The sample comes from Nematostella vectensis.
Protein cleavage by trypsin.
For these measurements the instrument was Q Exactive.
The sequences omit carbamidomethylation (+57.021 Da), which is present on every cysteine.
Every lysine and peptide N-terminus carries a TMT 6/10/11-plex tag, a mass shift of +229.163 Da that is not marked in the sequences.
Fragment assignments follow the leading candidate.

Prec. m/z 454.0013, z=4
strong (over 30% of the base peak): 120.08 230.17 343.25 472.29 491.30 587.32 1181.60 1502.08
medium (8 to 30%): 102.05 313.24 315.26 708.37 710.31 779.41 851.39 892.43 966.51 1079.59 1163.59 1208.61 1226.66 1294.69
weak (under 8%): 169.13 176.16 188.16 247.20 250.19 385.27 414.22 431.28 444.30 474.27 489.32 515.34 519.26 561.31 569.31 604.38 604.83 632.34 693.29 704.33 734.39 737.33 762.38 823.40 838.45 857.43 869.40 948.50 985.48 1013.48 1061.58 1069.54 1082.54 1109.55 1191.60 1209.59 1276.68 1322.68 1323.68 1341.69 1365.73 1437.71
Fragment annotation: nothing assigned
Plausible peptides: unknown
Neutral mass: 1811.976 Da